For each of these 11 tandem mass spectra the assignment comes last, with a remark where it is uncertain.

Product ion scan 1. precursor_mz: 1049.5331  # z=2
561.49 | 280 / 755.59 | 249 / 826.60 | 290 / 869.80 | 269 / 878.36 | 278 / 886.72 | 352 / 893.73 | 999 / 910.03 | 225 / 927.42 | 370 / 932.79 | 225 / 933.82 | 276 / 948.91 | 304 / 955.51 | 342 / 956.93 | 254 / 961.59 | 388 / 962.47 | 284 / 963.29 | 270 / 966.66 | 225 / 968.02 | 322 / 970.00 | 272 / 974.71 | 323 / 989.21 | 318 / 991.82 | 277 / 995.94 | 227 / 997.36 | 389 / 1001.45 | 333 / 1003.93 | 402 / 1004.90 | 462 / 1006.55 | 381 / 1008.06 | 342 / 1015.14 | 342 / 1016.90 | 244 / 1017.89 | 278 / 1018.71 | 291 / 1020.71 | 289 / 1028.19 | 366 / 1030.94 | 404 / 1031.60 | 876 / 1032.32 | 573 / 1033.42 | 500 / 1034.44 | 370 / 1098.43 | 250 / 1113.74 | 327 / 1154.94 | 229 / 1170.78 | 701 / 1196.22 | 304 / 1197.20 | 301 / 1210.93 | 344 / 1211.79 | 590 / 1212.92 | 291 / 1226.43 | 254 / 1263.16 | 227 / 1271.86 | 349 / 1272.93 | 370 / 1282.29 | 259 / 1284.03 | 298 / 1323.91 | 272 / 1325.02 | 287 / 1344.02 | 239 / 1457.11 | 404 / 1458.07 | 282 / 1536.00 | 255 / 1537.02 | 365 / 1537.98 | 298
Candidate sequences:
#1 IIDWINATGGTSSAFDVTTK selected as M+1 (likely, 75%)
Ion assignments: [(755.59, "b6"), (826.60, "b7"), (955.51, "y9"), (966.66, "b9-H2O"), (1113.74, "y11"), (1170.78, "y12"), (1211.79, "b12-H2O"), (1212.92, "b12-H2O isotope"), (1271.86, "y13"), (1457.11, "y15"), (1458.07, "y15 isotope")]

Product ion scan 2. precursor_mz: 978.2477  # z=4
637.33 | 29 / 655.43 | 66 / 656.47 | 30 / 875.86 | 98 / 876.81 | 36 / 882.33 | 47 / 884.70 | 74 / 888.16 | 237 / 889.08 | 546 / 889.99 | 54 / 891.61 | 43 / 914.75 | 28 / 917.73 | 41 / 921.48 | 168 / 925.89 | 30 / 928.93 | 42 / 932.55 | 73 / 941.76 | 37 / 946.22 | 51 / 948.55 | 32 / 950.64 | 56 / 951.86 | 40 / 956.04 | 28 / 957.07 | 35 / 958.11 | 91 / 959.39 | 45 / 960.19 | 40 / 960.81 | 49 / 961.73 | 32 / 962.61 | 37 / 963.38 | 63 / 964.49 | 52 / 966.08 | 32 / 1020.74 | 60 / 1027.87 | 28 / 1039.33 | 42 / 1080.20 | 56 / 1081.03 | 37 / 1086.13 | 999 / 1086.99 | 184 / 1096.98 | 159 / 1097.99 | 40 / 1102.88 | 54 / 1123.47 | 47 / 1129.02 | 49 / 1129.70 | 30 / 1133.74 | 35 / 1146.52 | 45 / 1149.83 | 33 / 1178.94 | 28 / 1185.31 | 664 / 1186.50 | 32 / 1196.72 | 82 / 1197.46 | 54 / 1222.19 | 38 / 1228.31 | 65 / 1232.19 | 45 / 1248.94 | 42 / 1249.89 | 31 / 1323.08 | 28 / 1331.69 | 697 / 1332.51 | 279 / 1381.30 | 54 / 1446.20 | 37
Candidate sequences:
#1 EVEPAEPVVAQVPTATVDDVLPGHEEIKEEGSIEPAK selected as M+1 (very likely, 90%)
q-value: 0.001 | Species: Selaginella moellendorffii | Residues the ladder does not order: E1-E6, P7-V12, P13-T14, T16-V17, D18-L21, P22-K28, E29-K37
Ion assignments: [(637.33, "b6-H2O"), (655.43, "b6"), (656.47, "b6 isotope"), (875.86, "y16(2+)"), (888.16, "y25(3+)"), (959.39, "y9"), (1096.98, "y20(2+)"), (1196.72, "y22(2+)"), (1232.19, "y23(2+)")]

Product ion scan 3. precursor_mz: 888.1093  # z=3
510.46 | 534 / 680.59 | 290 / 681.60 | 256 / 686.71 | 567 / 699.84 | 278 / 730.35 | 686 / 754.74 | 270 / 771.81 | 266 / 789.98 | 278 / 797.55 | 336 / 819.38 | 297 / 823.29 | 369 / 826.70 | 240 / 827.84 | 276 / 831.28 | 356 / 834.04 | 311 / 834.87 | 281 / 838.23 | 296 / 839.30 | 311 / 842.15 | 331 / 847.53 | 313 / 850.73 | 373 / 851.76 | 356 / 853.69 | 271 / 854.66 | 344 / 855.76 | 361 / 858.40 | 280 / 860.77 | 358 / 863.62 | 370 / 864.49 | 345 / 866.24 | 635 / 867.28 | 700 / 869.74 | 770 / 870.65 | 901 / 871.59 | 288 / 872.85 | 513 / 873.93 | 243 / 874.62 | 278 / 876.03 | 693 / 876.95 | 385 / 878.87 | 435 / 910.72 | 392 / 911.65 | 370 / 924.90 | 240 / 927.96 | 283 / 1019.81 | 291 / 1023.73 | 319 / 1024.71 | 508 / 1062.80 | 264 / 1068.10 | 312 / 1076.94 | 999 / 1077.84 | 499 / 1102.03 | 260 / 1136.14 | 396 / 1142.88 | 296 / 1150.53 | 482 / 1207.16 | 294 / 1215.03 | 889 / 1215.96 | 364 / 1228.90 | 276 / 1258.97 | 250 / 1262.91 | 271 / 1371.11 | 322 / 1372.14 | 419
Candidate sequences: unknown

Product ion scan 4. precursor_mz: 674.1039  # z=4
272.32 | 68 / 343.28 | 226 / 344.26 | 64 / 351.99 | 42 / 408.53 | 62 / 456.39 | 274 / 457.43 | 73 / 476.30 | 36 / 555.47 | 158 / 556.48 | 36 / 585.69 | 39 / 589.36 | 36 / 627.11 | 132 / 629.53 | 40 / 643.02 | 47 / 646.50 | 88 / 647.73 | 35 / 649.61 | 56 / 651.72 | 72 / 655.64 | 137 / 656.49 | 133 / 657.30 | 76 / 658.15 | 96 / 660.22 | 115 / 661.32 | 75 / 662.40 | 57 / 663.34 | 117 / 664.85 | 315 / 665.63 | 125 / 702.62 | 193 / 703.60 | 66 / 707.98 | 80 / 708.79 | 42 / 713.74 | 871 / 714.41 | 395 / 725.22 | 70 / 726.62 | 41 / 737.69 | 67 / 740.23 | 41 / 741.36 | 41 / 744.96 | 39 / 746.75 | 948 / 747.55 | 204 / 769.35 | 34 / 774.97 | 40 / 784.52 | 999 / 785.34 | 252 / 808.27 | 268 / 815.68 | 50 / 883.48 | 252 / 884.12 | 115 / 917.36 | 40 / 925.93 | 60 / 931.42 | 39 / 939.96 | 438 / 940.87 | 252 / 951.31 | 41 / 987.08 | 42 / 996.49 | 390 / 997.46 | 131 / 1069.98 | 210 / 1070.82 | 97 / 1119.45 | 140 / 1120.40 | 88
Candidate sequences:
#1 AAHFYLQEHPDLLNDLLM(ox)VLAPR selected as M+1 (long shot, 35%)
#2 AAHFYLQ(deam)EHPDLLNDLLM(ox)VLAPR (long shot, 30%)
#3 AAHFYLQEHPDLLN(deam)DLLM(ox)VLAPR (long shot, 25%)
The extra dalton could be deamidation or an isotope peak.
Ion assignments (first sequence): [(272.32, "y2"), (343.28, "y3"), (456.39, "y4"), (457.43, "y4 isotope"), (555.47, "y5"), (556.48, "y5 isotope"), (627.11, "y11-H2O(2+) or b16(3+)"), (646.50, "b11-H2O(2+)"), (655.64, "b11(2+)"), (702.62, "y6"), (713.74, "b18(3+)"), (746.75, "b19(3+)"), (784.52, "b20(3+)"), (815.68, "y7"), (939.96, "b16(2+)"), (996.49, "b17(2+)"), (1069.98, "b18(2+)"), (1119.45, "b19(2+)")]

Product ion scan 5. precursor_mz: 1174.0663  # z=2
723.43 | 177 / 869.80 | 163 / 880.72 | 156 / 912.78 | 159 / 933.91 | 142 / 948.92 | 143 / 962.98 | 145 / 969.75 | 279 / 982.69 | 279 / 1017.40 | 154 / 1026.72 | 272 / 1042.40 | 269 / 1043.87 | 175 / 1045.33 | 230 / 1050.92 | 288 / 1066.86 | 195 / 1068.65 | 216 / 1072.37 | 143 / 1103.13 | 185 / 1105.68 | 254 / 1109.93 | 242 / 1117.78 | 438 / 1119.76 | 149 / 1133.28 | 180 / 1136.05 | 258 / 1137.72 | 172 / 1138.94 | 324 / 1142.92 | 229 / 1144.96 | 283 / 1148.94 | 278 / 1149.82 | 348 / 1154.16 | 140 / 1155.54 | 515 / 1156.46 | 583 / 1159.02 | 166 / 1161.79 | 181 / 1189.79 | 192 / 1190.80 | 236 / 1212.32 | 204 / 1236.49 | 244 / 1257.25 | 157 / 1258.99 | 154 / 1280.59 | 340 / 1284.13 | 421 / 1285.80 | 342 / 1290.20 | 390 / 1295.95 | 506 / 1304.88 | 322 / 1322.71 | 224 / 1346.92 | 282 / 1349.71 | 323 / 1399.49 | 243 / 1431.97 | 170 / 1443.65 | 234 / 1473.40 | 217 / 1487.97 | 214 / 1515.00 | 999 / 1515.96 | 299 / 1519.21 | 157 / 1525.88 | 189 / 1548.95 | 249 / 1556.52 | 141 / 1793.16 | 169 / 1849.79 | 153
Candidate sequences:
#1 VLLTQYDPLDYGFVW(diox)SENR (long shot, 35%)
Ion assignments: [(723.43, "y5"), (912.78, "b8-H2O"), (969.75, "y7"), (1026.72, "y8"), (1043.87, "b9"), (1159.02, "b10"), (1189.79, "y9"), (1304.88, "y10"), (1515.00, "y12"), (1515.96, "y12 isotope"), (1525.88, "b13"), (1793.16, "y14")]

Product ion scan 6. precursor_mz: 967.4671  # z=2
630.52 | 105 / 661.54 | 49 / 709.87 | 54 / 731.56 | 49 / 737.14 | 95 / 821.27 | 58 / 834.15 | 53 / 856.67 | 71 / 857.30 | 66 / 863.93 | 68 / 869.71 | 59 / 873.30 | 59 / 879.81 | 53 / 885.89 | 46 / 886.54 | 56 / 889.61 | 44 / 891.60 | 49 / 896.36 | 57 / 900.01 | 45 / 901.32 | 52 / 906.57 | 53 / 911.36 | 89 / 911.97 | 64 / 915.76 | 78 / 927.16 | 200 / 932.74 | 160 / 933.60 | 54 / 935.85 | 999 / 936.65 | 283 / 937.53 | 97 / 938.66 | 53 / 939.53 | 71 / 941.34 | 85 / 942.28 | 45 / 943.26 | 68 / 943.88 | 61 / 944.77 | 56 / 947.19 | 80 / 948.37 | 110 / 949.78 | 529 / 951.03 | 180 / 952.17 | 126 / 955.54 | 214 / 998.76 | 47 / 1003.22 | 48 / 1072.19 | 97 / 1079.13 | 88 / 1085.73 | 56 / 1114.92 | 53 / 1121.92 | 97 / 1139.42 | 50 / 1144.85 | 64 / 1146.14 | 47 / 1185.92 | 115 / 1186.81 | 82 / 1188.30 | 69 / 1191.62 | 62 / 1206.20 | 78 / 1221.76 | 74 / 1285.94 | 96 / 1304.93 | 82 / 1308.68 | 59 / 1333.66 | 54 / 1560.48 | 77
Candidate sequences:
#1 ADDATQFN(deam)DVILAANQAR (toss-up, 40%)
#2 ADDATQ(deam)FNDVILAANQAR (long shot, 5%)
These differ only in where the modification sits.
Ion assignments (first sequence): [(630.52, "y6"), (856.67, "y8"), (955.54, "y9"), (1185.92, "y11"), (1186.81, "y11 isotope"), (1191.62, "b11"), (1304.93, "b12")]

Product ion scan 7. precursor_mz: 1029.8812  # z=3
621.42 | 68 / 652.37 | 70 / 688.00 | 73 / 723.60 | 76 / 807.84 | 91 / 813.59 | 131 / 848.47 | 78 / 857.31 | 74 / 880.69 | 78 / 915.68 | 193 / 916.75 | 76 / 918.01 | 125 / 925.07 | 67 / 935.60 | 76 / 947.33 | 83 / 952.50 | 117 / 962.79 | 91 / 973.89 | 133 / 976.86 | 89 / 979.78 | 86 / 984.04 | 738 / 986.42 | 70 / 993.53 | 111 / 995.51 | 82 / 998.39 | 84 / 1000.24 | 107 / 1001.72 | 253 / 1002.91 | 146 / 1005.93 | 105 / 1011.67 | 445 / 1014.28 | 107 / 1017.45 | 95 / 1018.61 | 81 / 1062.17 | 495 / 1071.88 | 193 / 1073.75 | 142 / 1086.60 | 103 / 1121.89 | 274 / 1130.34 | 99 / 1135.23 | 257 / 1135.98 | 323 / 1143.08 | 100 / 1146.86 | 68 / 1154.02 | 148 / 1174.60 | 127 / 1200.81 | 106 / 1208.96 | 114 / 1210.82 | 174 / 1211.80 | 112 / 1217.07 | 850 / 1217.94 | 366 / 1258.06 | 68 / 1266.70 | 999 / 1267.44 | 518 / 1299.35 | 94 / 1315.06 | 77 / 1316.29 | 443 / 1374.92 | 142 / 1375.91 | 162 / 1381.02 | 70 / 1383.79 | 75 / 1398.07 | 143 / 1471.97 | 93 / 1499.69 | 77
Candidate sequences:
#1 TLNQVVYFRPPAN(deam)IVSQNEIVELWEK (likely, 65%)
#2 TLNQVVYFRPPANIVSQN(deam)EIVELWEK (long shot, 15%)
#3 TLNQVVYFRPPANIVSQ(deam)NEIVELWEK (long shot, 5%)
These differ only in where the modification sits.
Ion assignments (first sequence): [(688.00, "y11(2+)"), (807.84, "b14(2+)"), (848.47, "b15-H2O(2+)"), (935.60, "y16(2+)"), (984.04, "y17(2+)"), (1062.17, "y18(2+)"), (1086.60, "b19(2+)"), (1135.98, "y19(2+)"), (1143.08, "b20(2+)"), (1217.07, "y20(2+)"), (1266.70, "y21(2+)"), (1316.29, "y22(2+)"), (1374.92, "y11")]

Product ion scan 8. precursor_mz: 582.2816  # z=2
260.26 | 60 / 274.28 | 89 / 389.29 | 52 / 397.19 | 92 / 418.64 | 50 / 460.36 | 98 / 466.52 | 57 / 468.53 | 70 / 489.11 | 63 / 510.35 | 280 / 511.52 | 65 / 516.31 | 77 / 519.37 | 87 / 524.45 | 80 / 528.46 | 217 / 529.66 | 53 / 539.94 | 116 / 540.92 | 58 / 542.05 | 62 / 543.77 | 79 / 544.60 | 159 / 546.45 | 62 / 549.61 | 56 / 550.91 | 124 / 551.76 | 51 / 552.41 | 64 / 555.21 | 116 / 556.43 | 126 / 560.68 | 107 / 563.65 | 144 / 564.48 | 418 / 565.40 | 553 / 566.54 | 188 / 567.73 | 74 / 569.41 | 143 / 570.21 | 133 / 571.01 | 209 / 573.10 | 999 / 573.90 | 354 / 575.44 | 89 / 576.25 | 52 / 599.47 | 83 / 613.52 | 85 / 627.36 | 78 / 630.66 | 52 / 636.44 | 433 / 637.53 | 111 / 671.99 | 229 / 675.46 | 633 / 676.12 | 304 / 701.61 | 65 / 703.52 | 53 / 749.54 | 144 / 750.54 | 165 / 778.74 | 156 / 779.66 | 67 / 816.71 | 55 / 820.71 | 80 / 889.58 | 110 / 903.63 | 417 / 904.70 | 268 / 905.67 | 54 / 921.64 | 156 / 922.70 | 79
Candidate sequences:
#1 MQSDQIADVR selected as M+1 (near certain, 99%)
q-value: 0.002 | Species: Selaginella moellendorffii | Residues the ladder does not order: S3-I6, V9-R10
Ion assignments: [(260.26, "b2"), (274.28, "y2"), (389.29, "y3"), (460.36, "y4"), (516.31, "y9(2+)"), (903.63, "y8"), (904.70, "y8 isotope")]

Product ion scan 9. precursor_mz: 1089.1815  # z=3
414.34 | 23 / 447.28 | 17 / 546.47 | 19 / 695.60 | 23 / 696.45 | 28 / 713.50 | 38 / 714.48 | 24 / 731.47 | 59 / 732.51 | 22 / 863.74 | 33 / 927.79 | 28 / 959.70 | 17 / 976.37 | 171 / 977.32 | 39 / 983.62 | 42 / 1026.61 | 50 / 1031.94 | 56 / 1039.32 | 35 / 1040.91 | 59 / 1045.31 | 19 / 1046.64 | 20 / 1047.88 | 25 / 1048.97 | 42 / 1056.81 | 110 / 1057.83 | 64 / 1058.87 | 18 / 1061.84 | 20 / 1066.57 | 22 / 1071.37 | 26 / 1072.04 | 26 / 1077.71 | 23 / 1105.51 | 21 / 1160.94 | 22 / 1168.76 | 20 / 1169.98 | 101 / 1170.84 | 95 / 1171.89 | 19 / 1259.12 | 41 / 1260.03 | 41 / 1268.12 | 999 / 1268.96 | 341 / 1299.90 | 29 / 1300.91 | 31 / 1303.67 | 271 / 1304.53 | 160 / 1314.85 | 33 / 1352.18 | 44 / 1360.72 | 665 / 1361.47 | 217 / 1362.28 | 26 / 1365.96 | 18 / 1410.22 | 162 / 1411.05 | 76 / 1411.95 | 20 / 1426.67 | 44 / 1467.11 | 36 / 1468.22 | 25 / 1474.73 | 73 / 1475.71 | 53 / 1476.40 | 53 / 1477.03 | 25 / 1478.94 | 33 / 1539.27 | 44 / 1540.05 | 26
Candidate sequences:
#1 STEEVNAPVEEEPKPTEVEN(deam)PTAEEDVPAK (very likely, 85%)
Precursor error: +5.6 ppm | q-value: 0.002 | Species: Selaginella moellendorffii | Residues the ladder does not order: S1-E4, P8-V9, P13-V18, E19-P21, T22-D26, P28-K30
Ion assignments: [(414.34, "y4"), (447.28, "b4"), (546.47, "b5"), (713.50, "b7-H2O"), (731.47, "b7"), (732.51, "b7 isotope"), (927.79, "b9"), (959.70, "y9"), (976.37, "y18(2+)"), (1056.81, "y10 or b10"), (1169.98, "y21(2+)"), (1268.12, "y23(2+)"), (1300.91, "y12"), (1303.67, "y24(2+)"), (1314.85, "b12"), (1360.72, "y25(2+)"), (1410.22, "y26(2+)"), (1476.40, "b27(2+)")]

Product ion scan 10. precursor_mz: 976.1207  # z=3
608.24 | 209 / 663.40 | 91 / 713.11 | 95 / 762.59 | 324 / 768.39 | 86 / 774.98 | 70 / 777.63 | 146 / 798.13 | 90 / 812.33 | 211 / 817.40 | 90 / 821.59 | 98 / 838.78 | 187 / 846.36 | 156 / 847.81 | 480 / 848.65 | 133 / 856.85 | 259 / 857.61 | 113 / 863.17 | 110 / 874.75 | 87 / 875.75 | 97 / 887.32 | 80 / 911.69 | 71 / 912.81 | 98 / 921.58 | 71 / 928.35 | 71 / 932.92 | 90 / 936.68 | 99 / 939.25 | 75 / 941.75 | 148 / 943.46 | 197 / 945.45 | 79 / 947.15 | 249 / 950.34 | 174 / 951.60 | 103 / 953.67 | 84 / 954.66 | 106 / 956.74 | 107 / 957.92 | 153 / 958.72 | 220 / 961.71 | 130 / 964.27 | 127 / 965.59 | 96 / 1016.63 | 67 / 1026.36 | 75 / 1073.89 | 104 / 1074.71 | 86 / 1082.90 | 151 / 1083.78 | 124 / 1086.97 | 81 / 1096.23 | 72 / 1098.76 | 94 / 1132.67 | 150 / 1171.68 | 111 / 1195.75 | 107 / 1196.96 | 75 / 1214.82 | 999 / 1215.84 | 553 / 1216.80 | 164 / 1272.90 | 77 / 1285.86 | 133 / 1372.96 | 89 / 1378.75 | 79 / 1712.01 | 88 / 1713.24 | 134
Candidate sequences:
#1 VAVDDQ(deam)VEHSDTQESAPELIVEEEEK (toss-up, 55%)
#2 VAVDDQVEHSDTQ(deam)ESAPELIVEEEEK (long shot, 20%)
#3 VAVDDQVEHSDTQESAPELIVEEEEK selected as M+1 (long shot, 5%)
Ion assignments (first sequence): [(608.24, "y10(2+)"), (663.40, "y5"), (762.59, "y6"), (821.59, "b15(2+)"), (875.75, "y7"), (943.46, "y25(3+)"), (1132.67, "b21(2+)"), (1214.82, "y10"), (1215.84, "y10 isotope"), (1285.86, "y11"), (1372.96, "y12"), (1378.75, "y24(2+)")]

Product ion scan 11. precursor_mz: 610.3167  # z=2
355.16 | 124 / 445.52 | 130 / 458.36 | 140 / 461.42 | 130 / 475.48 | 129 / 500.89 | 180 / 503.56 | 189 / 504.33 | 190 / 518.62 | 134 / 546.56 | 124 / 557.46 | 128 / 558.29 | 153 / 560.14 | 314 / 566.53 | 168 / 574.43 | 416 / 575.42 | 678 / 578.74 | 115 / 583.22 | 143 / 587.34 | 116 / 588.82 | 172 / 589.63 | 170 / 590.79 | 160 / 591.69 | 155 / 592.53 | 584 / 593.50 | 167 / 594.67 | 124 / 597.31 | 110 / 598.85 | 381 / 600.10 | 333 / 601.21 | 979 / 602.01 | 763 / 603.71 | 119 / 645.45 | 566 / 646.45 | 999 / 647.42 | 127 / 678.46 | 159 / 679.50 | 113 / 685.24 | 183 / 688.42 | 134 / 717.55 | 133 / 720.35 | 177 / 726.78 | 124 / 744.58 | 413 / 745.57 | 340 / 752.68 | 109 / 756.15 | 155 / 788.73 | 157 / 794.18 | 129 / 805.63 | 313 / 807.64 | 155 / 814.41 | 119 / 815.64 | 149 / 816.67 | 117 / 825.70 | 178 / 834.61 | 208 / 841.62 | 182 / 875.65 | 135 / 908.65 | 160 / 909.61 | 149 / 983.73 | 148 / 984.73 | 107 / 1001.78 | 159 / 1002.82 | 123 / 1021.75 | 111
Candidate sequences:
#1 FAANAVAEQAAR selected as M+1 (very likely, 95%)
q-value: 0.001 | Species: Selaginella moellendorffii | Residues the ladder does not order: F1-A2, A3-N4, A7-R12
Ion assignments: [(458.36, "b5-NH3"), (475.48, "b5"), (500.89, "y10(2+)"), (574.43, "y5 or b6"), (601.21, "precursor-H2O(2+)"), (645.45, "y6"), (744.58, "y7"), (815.64, "y8")]

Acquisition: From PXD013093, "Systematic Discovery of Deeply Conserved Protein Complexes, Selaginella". Organism of origin: Selaginella moellendorffii. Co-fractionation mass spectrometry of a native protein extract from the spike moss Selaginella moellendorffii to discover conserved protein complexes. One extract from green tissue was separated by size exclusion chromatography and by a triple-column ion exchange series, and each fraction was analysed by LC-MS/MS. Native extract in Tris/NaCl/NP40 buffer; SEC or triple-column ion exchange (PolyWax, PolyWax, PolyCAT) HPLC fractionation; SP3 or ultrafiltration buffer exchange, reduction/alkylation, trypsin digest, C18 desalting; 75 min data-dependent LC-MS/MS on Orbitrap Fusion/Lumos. Digestion enzyme: trypsin. Note that the instrument was Orbitrap Fusion Lumos. Fragment masses are of low resolution, good to about 0.5 m/z.